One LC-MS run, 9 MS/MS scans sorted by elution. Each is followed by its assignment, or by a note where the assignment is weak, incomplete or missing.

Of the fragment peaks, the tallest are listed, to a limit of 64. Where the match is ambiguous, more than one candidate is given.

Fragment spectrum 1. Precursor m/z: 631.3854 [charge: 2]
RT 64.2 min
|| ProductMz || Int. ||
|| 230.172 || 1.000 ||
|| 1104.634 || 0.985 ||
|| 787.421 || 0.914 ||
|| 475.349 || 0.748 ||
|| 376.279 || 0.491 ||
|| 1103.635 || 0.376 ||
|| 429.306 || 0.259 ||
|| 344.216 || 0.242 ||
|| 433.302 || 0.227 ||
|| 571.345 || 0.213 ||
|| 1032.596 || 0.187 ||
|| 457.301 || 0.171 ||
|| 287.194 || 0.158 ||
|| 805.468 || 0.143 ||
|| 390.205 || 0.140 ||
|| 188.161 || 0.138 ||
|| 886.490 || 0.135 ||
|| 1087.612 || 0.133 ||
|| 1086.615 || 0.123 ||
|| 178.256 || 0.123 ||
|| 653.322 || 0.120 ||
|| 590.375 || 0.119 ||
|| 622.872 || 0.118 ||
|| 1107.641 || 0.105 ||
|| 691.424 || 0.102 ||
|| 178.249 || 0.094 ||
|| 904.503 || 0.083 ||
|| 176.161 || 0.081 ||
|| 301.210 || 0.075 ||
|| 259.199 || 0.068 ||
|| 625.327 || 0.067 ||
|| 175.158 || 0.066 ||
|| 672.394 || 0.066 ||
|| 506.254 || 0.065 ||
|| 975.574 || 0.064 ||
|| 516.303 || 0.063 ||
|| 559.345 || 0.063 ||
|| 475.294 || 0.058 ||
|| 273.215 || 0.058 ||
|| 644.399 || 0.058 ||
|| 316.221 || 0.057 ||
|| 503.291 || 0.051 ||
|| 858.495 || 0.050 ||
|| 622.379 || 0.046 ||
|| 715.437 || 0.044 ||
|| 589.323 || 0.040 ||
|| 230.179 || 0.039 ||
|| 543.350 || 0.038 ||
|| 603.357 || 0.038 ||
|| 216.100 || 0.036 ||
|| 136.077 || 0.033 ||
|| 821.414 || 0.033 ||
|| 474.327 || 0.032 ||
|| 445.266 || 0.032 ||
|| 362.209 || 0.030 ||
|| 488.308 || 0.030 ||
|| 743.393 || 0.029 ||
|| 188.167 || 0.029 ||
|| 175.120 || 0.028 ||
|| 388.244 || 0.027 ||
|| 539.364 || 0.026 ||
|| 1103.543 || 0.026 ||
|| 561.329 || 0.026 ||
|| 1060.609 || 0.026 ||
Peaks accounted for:
y(1) +K[+229.1629]	376.279
y(4) +SID	691.424
y(5) +N	805.468
y(7) +GL	975.574
b(1) +[+229.1629]-G	287.194
b(2) +G	344.216
b(3) +L	457.301
b(4) +N	571.345
b(7) +SID	886.490
a(1)	259.199
a(2)	316.221
a(3)	429.306
a(4)	543.350
a(7)	858.495
precursor-H2O++	622.379
precursor-NH3++	622.872
tag ion	230.172
ID: [+229.1629]-GGLNSIDK[+229.1629] (toss-up)

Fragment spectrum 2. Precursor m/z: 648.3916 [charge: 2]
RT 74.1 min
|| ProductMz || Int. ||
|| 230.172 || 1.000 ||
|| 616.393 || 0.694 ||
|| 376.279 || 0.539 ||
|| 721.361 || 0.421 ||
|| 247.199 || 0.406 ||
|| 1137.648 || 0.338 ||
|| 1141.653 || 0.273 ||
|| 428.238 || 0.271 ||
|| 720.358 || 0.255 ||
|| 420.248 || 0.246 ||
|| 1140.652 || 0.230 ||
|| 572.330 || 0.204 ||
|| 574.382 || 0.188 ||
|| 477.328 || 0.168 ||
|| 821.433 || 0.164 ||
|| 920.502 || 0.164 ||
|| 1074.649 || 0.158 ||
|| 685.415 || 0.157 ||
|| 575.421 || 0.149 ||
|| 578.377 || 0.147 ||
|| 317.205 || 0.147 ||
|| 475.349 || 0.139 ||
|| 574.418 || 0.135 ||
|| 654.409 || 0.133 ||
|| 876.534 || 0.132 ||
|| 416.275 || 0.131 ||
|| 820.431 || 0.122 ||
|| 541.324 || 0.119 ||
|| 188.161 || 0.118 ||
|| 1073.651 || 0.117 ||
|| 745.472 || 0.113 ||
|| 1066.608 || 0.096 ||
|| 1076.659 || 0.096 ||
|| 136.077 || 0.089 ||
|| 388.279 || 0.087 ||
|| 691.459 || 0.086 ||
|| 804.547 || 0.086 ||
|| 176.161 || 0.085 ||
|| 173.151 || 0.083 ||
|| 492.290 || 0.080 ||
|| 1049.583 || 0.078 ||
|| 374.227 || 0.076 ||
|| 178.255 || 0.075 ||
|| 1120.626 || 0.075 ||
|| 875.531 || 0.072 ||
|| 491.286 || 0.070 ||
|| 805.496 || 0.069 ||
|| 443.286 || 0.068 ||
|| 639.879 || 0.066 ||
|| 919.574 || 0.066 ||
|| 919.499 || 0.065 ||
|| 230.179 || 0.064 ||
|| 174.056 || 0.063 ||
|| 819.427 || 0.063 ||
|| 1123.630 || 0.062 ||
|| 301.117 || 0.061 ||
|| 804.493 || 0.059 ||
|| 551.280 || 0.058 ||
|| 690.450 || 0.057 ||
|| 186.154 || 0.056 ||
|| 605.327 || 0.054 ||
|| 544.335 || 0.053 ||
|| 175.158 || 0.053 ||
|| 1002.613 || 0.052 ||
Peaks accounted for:
y(1) +K[+229.1629]	376.279
y(2) +T	477.328
y(3) +T	578.377
y(4) +I	691.459
y(5) +L	804.547
y(6) +D	919.574
b(3) +[+229.1629]-M[+15.9949]DL	605.327
b(6) +ITT	920.502
b(2)-CH4SO	428.238
b(3)-CH4SO	541.324
b(4)-CH4SO	654.409
precursor-CH4SO++	616.393
precursor-NH3++	639.879
tag ion	230.172
ID: [+229.1629]-M[+15.9949]DLITTK[+229.1629] (very likely)

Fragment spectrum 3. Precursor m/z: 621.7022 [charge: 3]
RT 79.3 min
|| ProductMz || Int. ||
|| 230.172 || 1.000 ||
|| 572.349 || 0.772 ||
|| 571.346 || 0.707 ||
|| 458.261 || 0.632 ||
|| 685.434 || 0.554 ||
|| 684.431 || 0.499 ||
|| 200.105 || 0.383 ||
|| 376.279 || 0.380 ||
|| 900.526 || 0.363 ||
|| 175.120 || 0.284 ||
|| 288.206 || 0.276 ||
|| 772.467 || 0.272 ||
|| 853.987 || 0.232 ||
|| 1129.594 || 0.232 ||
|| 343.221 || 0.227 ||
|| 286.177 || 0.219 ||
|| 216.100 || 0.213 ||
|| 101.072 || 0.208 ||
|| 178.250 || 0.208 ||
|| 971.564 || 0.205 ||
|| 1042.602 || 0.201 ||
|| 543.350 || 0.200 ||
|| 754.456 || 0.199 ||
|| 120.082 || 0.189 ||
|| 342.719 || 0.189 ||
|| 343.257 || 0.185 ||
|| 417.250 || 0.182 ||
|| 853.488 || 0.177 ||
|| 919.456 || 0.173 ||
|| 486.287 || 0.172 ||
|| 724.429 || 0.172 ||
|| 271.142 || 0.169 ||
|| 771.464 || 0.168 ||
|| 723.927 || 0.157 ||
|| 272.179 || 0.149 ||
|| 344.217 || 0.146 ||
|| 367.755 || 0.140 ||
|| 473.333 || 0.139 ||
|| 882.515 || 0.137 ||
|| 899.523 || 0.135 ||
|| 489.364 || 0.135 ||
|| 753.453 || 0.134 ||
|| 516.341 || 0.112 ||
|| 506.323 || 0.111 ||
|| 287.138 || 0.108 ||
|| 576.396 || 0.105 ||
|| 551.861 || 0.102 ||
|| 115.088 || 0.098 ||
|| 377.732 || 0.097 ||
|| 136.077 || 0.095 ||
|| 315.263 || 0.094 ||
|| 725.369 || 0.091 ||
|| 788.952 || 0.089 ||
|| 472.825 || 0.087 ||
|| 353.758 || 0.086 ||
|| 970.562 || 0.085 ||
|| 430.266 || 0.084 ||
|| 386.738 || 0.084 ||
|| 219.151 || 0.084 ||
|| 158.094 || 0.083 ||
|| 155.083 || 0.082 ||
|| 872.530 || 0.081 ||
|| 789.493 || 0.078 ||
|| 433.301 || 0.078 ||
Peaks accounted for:
y(1) +R	175.120
y(2) +I	288.206
y(3) +E	417.250
y(9)	919.456
y(11) +PI	1129.594
b(2)++ +[+229.1629]-FK[+229.1629]	367.755
b(4)++ +PI	472.825
b(5)++ +S	516.341
b(6)++ +A	551.861
b(10)++	723.927
y(1)-NH3	158.094
b(6)-NH3++	543.350
imm F	120.082
tag ion	230.172
b(10)++ M+1	724.429
ID: [+229.1629]-FK[+229.1629]PISAATGDEIR (near certain)

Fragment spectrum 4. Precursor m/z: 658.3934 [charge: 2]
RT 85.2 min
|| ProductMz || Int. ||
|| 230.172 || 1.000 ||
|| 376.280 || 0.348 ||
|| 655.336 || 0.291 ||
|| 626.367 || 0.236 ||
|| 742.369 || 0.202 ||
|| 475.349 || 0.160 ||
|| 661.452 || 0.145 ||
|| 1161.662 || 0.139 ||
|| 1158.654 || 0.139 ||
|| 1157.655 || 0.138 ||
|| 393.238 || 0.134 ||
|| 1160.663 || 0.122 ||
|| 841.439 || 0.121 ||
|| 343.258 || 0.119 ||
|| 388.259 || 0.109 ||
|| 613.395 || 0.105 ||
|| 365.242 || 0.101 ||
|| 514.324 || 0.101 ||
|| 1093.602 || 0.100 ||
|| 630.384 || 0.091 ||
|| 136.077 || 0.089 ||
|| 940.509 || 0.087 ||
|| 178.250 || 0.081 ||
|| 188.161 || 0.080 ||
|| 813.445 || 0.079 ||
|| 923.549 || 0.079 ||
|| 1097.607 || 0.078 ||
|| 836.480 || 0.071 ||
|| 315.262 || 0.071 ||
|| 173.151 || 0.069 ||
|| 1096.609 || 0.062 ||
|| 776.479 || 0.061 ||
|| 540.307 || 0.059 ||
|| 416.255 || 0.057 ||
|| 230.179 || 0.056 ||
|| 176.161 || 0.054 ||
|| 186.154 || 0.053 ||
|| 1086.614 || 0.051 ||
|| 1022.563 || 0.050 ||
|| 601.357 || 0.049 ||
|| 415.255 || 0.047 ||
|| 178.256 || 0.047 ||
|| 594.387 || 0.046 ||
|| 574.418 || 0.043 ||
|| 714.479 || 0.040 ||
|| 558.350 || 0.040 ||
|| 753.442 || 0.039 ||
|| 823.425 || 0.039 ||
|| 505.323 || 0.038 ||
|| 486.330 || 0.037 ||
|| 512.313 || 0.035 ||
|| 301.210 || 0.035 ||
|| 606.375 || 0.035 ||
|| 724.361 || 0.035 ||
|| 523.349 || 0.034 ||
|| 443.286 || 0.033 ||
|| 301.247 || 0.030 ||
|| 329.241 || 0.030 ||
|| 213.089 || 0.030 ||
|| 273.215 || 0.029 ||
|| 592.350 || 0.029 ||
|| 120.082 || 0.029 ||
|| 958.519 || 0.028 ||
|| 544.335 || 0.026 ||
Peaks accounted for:
y(1) +K[+229.1629]	376.280
y(2) +V	475.349
y(3) +V	574.418
y(4) +S	661.452
y(5) +D	776.479
y(6) +F	923.549
b(1) +[+229.1629]-Y	393.238
b(2) +F	540.307
b(3) +D	655.336
b(4) +S	742.369
b(5) +V	841.439
b(6) +V	940.509
b(4)-H2O	724.361
b(5)-H2O	823.425
a(1)	365.242
a(2)	512.313
a(5)	813.445
imm F	120.082
imm Y	136.077
tag ion	230.172
ID: [+229.1629]-YFDSVVK[+229.1629] (near certain)

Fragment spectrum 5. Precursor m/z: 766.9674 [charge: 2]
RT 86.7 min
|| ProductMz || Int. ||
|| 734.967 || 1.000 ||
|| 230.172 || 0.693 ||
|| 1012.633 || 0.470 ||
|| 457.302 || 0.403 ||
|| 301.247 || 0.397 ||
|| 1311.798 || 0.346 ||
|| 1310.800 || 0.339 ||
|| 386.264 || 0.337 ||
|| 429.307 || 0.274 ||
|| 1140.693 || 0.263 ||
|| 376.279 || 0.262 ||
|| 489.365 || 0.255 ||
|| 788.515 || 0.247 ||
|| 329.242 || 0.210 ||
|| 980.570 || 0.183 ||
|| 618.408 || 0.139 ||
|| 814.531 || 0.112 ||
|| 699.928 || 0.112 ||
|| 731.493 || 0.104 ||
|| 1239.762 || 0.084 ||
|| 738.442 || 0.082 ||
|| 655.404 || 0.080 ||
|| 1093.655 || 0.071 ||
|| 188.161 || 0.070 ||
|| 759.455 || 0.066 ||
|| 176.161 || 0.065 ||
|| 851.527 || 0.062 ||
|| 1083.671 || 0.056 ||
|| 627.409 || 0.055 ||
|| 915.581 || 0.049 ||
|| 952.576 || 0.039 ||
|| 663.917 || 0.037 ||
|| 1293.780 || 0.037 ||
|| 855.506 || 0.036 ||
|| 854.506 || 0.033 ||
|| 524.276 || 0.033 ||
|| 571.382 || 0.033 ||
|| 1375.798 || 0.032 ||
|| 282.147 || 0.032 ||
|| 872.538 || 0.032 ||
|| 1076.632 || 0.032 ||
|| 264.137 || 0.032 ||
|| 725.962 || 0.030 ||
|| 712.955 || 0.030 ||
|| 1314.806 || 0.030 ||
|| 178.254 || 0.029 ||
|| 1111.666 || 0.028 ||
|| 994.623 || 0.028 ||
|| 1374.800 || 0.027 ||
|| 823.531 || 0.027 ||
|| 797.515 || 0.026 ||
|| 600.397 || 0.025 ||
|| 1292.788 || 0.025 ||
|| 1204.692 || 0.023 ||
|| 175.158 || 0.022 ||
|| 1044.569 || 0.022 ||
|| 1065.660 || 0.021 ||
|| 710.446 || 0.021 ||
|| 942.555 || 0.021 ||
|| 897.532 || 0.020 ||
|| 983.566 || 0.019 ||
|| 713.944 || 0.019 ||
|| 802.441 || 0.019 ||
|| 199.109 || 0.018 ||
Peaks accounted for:
y(1) +K[+229.1629]	376.279
y(2) +L	489.365
y(3) +E	618.408
y(4) +L	731.493
y(7) +PTM[+15.9949]	1076.632
y(9) +GA	1204.692
b(1) +[+229.1629]-V	329.242
b(2) +G	386.264
b(3) +A	457.302
b(5) +PT	655.404
b(6) +M[+15.9949]	802.441
b(8) +LE	1044.569
y(3)-H2O	600.397
y(5)-CH4SO	814.531
y(6)-CH4SO	915.581
y(7)-CH4SO	1012.633
y(8)-CH4SO	1083.671
y(9)-CH4SO	1140.693
b(6)-CH4SO	738.442
b(7)-CH4SO	851.527
b(8)-CH4SO	980.570
b(9)-CH4SO	1093.655
a(1)	301.247
a(3)	429.307
a(5)	627.409
precursor-CH4SO++	734.967
tag ion	230.172
ID: [+229.1629]-VGAPTM[+15.9949]LELK[+229.1629] (near certain)

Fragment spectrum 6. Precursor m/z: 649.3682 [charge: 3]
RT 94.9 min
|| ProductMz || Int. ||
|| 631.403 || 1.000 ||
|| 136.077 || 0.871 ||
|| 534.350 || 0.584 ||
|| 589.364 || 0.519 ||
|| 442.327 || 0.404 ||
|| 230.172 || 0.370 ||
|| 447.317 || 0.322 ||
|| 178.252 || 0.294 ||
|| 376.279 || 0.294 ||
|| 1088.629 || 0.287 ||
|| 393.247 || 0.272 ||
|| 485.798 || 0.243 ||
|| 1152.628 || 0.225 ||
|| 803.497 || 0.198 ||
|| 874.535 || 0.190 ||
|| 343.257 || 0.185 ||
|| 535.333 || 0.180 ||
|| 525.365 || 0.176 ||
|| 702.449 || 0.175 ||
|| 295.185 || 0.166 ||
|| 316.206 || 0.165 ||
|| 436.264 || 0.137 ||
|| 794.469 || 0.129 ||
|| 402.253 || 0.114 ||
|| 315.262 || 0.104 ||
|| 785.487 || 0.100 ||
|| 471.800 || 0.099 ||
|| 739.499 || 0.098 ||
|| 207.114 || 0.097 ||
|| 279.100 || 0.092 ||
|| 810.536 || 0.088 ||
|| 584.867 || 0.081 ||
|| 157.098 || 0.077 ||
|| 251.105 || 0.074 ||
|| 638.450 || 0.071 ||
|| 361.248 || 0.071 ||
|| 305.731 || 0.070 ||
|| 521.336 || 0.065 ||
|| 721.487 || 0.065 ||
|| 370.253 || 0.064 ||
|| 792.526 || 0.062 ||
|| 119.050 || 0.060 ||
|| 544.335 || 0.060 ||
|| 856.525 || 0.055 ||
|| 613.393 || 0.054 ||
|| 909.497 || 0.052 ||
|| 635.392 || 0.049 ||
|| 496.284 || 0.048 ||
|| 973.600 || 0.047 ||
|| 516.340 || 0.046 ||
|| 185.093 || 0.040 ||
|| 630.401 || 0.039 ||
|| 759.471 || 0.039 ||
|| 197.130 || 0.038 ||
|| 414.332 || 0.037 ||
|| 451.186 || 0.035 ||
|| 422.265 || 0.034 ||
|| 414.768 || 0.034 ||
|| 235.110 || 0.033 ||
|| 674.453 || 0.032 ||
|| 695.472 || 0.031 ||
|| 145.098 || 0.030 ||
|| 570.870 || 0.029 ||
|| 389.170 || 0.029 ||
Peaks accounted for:
y(1) +K[+229.1629]	376.279
y(2) +A	447.317
y(3) +S	534.350
y(4) +P	631.403
y(4)++	316.206
y(5) +Y	794.469
y(6) +D	909.497
b(1) +[+229.1629]-I	343.257
b(2) +V	442.327
b(3) +M[+15.9949]	589.364
b(4) +I	702.449
b(5) +T	803.497
b(6) +A	874.535
b(8) +YD	1152.628
y(3)-H2O	516.340
y(4)-H2O	613.393
b(3)-CH4SO	525.365
b(4)-CH4SO	638.450
b(5)-CH4SO	739.499
b(5)-H2O	785.487
b(6)-CH4SO	810.536
b(6)-H2O	856.525
b(7)-CH4SO	973.600
b(8)-CH4SO	1088.629
a(1)	315.262
a(2)	414.332
a(4)	674.453
internal PS-CO	157.098
internal PS	185.093
internal AY-CO	207.114
internal AY	235.110
internal YD-CO	251.105
internal YD	279.100
internal TAYD	451.186
imm Y	136.077
tag ion	230.172
ID: [+229.1629]-IVM[+15.9949]ITAYDYPSAK[+229.1629] (near certain)

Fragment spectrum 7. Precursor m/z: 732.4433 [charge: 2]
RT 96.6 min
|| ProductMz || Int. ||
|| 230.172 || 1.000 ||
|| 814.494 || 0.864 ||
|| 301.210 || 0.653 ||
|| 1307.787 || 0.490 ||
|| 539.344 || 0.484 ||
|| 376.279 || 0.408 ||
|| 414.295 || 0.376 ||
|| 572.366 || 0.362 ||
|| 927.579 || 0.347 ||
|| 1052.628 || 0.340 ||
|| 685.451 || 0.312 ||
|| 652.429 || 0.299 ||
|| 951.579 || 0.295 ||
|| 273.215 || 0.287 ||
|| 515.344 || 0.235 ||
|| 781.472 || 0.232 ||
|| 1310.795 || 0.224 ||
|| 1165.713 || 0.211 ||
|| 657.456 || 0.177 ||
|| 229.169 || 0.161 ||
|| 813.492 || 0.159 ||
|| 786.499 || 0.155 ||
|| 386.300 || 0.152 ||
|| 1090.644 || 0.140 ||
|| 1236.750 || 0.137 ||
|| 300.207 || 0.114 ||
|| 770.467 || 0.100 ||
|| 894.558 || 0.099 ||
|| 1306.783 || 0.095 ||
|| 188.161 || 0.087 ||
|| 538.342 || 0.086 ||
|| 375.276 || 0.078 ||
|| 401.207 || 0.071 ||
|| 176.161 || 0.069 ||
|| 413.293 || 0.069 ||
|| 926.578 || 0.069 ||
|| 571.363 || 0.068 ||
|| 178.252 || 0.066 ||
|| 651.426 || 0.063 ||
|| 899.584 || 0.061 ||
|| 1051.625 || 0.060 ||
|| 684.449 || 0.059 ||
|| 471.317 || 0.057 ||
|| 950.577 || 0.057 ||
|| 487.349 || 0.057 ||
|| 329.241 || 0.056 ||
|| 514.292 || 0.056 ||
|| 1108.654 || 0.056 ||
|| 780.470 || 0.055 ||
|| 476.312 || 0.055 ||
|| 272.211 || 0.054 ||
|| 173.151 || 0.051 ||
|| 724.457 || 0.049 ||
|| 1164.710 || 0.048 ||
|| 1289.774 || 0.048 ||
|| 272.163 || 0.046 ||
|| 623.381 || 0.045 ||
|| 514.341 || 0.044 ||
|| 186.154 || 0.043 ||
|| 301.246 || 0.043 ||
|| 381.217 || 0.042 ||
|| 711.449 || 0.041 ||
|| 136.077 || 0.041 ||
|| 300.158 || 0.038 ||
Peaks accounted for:
y(1) +K[+229.1629]	376.279
y(5)	770.467
b(1) +[+229.1629]-V	329.241
b(2) +F	476.312
b(3) +F	623.381
a(1)	301.246
tag ion	230.172
ID: [+229.1629]-VFFAPPEAK[+229.1629] (toss-up)

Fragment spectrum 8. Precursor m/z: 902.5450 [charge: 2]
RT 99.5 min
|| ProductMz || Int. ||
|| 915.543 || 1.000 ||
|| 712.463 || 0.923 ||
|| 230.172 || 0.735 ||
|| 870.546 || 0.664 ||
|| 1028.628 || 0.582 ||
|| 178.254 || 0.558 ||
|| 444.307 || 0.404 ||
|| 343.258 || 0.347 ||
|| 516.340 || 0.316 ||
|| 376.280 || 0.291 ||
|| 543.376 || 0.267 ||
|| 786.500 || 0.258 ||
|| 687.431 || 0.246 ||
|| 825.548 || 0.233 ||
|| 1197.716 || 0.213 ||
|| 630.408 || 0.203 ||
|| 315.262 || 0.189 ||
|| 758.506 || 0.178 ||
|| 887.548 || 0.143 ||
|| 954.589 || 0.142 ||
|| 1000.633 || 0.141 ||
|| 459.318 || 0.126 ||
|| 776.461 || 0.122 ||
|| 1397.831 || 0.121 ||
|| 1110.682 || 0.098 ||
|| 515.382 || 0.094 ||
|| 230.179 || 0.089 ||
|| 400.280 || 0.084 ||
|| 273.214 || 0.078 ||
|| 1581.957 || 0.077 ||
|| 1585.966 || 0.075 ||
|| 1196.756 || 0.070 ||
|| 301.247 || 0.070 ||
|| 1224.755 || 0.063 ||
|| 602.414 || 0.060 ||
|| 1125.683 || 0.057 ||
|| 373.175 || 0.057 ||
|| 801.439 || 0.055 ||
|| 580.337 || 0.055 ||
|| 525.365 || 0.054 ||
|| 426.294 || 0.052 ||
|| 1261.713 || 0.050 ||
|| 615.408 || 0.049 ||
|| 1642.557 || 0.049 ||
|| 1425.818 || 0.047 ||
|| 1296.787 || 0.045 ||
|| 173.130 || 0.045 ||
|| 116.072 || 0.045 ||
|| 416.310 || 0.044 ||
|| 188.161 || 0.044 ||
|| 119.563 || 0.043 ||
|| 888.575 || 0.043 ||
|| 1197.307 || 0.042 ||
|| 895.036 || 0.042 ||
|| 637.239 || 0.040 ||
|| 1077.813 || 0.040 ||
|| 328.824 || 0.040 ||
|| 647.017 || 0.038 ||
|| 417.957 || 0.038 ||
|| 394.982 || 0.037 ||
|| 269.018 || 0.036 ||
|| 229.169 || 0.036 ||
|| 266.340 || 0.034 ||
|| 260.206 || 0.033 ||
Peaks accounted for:
y(1) +K[+229.1629]	376.280
y(3) +GM[+15.9949]	580.337
y(5) +PV	776.461
y(10)	1261.713
b(1) +[+229.1629]-L	343.258
b(2) +T	444.307
b(3) +V	543.376
b(4) +S	630.408
b(5) +G	687.431
b(6) +V	786.500
b(7) +E	915.543
b(8) +L	1028.628
b(9) +P	1125.683
b(10) +V	1224.755
y(2)-CH4SO	459.318
y(3)-CH4SO	516.340
y(4)-CH4SO	615.408
y(5)-CH4SO	712.463
y(6)-CH4SO	825.548
y(7)-CH4SO	954.589
y(9)-CH4SO	1110.682
y(10)-CH4SO	1197.716
y(11)-CH4SO	1296.787
y(12)-CH4SO	1397.831
b(2)-H2O	426.294
b(3)-H2O	525.365
a(1)	315.262
a(2)	416.310
a(3)	515.382
a(4)	602.414
a(6)	758.506
a(7)	887.548
a(8)	1000.633
a(10)	1196.756
precursor-CH4SO++	870.546
internal SGVE	373.175
tag ion	230.172
ID: [+229.1629]-LTVSGVELPVGM[+15.9949]K[+229.1629] (near certain)

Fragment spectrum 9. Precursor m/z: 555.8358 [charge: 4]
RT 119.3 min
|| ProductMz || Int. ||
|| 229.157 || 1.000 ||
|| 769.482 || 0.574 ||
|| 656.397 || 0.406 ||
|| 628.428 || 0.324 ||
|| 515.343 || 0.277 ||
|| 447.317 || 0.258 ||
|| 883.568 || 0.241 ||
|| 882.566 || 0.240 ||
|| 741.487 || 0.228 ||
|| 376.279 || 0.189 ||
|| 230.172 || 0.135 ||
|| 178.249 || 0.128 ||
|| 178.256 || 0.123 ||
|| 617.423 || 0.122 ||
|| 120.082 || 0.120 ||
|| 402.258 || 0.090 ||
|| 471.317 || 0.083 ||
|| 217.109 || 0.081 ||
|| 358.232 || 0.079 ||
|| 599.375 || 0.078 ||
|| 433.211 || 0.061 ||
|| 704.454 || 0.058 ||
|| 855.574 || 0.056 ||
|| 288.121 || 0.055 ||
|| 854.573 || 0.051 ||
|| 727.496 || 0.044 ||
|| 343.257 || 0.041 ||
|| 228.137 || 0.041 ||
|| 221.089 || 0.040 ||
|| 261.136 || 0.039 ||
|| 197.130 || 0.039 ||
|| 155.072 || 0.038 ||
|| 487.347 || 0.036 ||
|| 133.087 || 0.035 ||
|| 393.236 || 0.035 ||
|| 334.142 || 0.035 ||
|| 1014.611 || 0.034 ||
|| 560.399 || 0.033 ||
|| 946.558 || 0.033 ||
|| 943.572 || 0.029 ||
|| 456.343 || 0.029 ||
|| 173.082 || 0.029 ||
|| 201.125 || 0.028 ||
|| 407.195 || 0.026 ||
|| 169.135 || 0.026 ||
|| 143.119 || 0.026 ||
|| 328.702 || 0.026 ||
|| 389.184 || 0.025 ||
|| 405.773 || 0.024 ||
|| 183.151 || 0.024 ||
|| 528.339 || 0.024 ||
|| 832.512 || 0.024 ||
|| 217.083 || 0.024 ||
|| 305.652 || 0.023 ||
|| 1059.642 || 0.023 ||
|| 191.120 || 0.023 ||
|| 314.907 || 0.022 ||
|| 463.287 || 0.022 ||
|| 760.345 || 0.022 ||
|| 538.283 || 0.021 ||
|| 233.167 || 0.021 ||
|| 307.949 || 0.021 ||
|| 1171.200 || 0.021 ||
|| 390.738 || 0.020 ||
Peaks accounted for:
y(1) +K[+229.1629]	376.279
y(2) +A	447.317
y(3) +L	560.399
y(4) +G	617.423
y(5) +S	704.454
y(6) +Q	832.512
y(7) +N	946.558
y(8) +L	1059.642
b(2) +[+229.1629]-TA	402.258
b(3) +L	515.343
b(4) +L	628.428
b(5) +V	727.496
b(7) +TD	943.572
b(8) +A	1014.611
a(3)	487.347
internal TDA	288.121
internal DAF	334.142
imm F	120.082
tag ion	230.172
ID: [+229.1629]-TALLVTDAFLNQSGLAK[+229.1629] (near certain)

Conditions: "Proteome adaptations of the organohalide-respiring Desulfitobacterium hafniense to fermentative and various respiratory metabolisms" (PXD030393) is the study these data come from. Sampled organism(s): Desulfitobacterium hafniense DCB-2. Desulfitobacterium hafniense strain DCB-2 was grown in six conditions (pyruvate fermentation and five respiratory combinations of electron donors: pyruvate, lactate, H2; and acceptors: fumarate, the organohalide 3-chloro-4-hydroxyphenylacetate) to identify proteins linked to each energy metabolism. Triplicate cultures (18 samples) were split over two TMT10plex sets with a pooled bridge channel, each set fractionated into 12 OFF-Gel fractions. Digestion enzyme: trypsin. Fragment spectra were generated by HCD and measured on Orbitrap Fusion Lumos.